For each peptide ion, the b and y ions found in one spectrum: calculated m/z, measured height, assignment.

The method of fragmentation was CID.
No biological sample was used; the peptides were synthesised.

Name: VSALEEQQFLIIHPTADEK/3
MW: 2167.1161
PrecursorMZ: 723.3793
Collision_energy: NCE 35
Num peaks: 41
258.145 5 b3+
276.155 7 y2+
282.137 1 y5++
371.229 5 b4+
391.182 1 y3+
399.193 4 y7++
455.735 3 y8++
462.219 1 y4+
500.271 4 b5+
512.277 20 y9++
563.267 1 y5+
568.819 9 y10++
629.314 6 b6+
642.353 11 y11++
660.320 11 y6+
706.383 21 y12++
754.909 3 b13++
757.373 4 b7+
770.412 18 y13++
797.379 7 y7+
803.435 1 b14++
834.933 55 y14++
885.431 3 b8+
889.478 2 b16++
899.455 100 y15++
910.463 4 y8+
946.991 10 b17++
955.997 47 y16++
991.515 55 y17++
1011.513 2 b18++
1023.547 3 y9+
1032.500 3 b9+
1035.031 24 y18++
1136.631 2 y10+
1145.584 6 b10+
1258.668 1 b11+
1283.699 1 y11+
1371.752 3 b12+
1411.758 1 y12+
1508.811 1 b13+
1706.911 1 b15+

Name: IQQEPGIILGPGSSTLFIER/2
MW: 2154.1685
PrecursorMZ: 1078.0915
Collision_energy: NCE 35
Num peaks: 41
304.162 1 y2+
370.208 2 b3+
417.246 3 y3+
499.251 10 b4+
553.796 1 y10++
564.314 8 y4+
582.306 1 y11++
596.304 1 b5+
653.325 2 b6+
677.398 4 y5+
766.409 22 b7+
778.446 5 y6+
780.443 1 y15++
828.970 38 y16++
865.478 6 y7+
879.493 24 b8+
893.491 4 y17++
952.510 4 y8+
957.520 18 y18++
992.578 52 b9+
1009.531 2 y9+
1021.549 4 y19++
1049.599 25 b10+
1106.584 44 y10+
1146.652 2 b11+
1163.605 100 y11+
1203.673 1 b12+
1276.690 60 y12+
1290.705 3 b13+
1377.737 3 b14+
1389.774 52 y13+
1478.785 1 b15+
1502.858 3 y14+
1559.879 3 y15+
1591.869 6 b16+
1656.932 55 y16+
1738.937 2 b17+
1785.974 5 y17+
1852.021 3 b18+
1914.033 2 y18+
1981.064 3 b19+

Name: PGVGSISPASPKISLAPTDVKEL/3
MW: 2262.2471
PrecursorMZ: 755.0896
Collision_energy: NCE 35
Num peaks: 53
254.150 4 b3+
261.145 1 y2+
302.171 1 y5++
311.171 8 b4+
389.239 13 y3+
398.203 7 b5+
401.221 2 y7++
488.308 22 y4+
493.282 18 y9++
511.287 12 b6+
593.340 3 y11++
596.340 13 b13++
598.320 27 b7+
603.335 4 y5+
639.856 12 b14++
695.372 4 b8+
696.398 12 b15++
704.383 5 y6+
705.914 62 y13++
731.917 20 b16++
749.430 1 y14++
766.409 12 b9+
780.443 3 b17++
801.435 77 y7+
830.967 4 b18++
833.475 44 y16++
853.441 37 b10+
872.472 35 y8+
876.991 36 y17++
888.481 100 b19++
933.533 32 y18++
938.015 50 b20++
950.494 3 b11+
977.049 30 y19++
985.556 10 y9+
1002.062 43 b21++
1005.560 94 y20++
1055.094 32 y21++
1066.583 9 b22++
1072.589 20 y10+
1078.589 7 b12+
1083.604 31 y22++
1185.672 7 y11+
1191.673 4 b13+
1278.705 4 b14+
1313.767 1 y12+
1391.789 3 b15+
1410.820 2 y13+
1462.826 4 b16+
1497.852 1 y14+
1665.942 1 y16+
1752.974 1 y17+
1775.954 1 b19+